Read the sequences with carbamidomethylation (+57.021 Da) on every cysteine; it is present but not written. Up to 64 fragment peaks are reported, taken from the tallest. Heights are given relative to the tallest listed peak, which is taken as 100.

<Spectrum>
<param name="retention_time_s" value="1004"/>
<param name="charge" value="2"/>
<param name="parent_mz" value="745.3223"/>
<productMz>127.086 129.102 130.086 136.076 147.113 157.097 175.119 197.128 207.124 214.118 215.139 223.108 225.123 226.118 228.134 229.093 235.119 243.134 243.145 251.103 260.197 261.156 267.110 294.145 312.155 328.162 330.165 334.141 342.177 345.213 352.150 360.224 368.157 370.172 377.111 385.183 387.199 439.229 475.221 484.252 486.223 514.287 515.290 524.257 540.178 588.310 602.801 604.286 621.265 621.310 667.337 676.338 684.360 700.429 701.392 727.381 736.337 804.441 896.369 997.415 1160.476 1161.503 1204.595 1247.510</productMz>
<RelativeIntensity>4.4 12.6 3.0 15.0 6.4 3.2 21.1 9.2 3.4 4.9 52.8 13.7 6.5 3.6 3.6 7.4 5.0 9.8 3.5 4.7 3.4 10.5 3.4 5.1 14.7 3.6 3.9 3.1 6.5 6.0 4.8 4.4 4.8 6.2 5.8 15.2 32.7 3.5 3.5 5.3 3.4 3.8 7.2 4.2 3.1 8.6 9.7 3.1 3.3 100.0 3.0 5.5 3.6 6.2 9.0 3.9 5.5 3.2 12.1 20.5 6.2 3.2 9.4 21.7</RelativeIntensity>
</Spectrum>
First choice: EISYTCDPHPDR
Chance of being right: 99%
Precursor error: -0.2 ppm
Explained intensity: 64%
Backbone bonds with an ion: 9 of 11
Source protein: Complement receptor type 1 (CR1, P17927)
Protein positions: 1345-1356
Species: Homo sapiens
Neutral mass: 1488.630 Da
Residues whose order the peaks leave open: E1-I2, P10-D11
Peak labels: y1 = 175.119, y3 = 387.199, y4 = 524.257, y5 = 621.310, y6 = 736.337, y7 = 896.369, y8 = 997.415, y9 = 1160.476, y10 = 1247.510, b2 = 243.134, b3 = 330.165, y3-NH3 = 370.172, y5-NH3 = 604.286, b2-H2O = 225.123, b3-H2O = 312.155, b4-H2O = 475.221, a2 = 215.139, int(PH-CO) = 207.124, int(SY-CO) = 223.108, int(PH) = 235.119, int(SY) = 251.103, int(SYT-H2O) = 334.141, int(SYT) = 352.150, int(TCD) = 377.111, int(YTCD) = 540.178, Y immonium = 136.076

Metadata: The sample was taken from Homo sapiens. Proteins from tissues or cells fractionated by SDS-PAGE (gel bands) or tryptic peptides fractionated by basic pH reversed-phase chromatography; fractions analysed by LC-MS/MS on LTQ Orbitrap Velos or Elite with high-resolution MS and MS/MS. The sample: clinical group: histologically normal; time: adult; material: monocytes; extract: basic reversed-phase peptide fractionation; method: basic reversed-phase fractionation, LTQ Orbitrap Elite; fraction: 11. The proteins were cleaved with trypsin. Fragmentation: HCD.